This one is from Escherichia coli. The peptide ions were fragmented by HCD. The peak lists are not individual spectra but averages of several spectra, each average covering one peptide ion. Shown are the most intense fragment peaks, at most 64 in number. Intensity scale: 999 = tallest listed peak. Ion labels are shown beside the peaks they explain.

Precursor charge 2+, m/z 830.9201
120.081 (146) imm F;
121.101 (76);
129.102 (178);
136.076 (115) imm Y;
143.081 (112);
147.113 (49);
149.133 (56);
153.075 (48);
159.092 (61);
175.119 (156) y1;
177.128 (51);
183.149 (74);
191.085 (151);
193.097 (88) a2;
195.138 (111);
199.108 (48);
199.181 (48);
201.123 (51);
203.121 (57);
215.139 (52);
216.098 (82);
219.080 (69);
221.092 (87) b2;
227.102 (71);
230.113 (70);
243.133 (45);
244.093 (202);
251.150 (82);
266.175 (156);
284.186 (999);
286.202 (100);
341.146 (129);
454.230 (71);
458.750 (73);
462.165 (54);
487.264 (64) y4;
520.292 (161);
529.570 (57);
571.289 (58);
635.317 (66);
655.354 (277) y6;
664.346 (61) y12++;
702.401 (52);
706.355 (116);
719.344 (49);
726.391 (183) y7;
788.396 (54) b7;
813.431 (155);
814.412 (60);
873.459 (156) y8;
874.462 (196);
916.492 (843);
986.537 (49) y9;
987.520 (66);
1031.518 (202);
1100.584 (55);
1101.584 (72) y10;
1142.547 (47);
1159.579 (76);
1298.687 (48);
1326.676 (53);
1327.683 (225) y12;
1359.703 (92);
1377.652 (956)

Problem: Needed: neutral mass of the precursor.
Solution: 1659.826 Da, the result of (m/z minus 1.00728) times 2.

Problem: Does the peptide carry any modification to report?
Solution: Yes. Modification entry: deamidation on N6.

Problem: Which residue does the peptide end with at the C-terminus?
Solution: R (arginine).

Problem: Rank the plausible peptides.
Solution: GYLPEN[Deamidated]LFAPAPQSR (near certain, 99%)

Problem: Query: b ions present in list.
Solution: b2 and b7.

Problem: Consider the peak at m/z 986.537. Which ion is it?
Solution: It is y9 at m/z 986.537: the last 9 residues (LFAPAPQSR), charge 1+.